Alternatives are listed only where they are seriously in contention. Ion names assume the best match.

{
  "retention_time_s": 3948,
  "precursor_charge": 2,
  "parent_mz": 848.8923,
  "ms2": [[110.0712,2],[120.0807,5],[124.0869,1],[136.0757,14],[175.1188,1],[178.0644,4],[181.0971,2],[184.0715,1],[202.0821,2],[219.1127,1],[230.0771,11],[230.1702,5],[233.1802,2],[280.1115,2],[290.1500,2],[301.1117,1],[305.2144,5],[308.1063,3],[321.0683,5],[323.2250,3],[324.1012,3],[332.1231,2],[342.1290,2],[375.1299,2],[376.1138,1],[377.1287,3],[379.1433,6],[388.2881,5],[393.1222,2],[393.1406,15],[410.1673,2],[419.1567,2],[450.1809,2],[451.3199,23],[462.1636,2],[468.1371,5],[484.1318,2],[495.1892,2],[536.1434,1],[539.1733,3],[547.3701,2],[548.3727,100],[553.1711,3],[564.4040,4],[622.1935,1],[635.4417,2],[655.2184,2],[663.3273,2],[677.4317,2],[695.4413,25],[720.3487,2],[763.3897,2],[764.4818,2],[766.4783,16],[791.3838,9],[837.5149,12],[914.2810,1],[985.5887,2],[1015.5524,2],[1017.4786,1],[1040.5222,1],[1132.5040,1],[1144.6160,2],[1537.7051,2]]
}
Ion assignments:
y1+ 451.32
y2+ 548.37
y3+ 695.44
y4+ 766.48
y5+ 837.51
y7+ 1144.62
b2+ 230.08
b3+ 393.14
b4+ 553.17
y3-H2O+ 677.43
b3-H2O+ 375.13
b3-NH3+ 376.11
b4-NH3+ 536.14
b7-NH3+ 914.28
a2+ 202.08
int. FA 219.11
int. C[+57.0215]F-CO 280.11
int. FAA 290.15
int. C[+57.0215]F 308.11
int. C[+57.0215]C[+57.0215] 321.07
int. YC[+57.0215] 324.10
int. C[+57.0215]FA 379.14
int. C[+57.0215]FAA 450.18
int. C[+57.0215]C[+57.0215]F 468.14
int. YC[+57.0215]C[+57.0215] 484.13
int. C[+57.0215]C[+57.0215]FA 539.17
F immonium 120.08
Y immonium 136.08
tag ion 305.21
Candidate: NDYC[+57.0215]C[+57.0215]FAAFPK[+304.2071]
Confidence: secure
Modifications: carbamidomethylation on C4, carbamidomethylation on C5 and a TMTpro tag on K11; Formula: C70[13C]7H110N16[15N]2O21S2; Calculated monoisotopic mass: 1695.7710 Da; Precursor error: -0.6 ppm; Matched intensity: 77%; Bond coverage: 8 of 10; Stretches of unproven order: N1-D2, C5-F6

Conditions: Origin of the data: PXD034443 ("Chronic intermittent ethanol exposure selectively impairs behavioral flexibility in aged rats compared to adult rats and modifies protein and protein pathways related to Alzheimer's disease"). Sample origin: Rattus norvegicus. The sample: material: hippocampus; time: young adult (8 weeks old at start); tmt mix: ethanol gavage and water gavage rats; fraction: 23. The enzyme used for digestion was trypsin. Spectra from Q Exactive HF.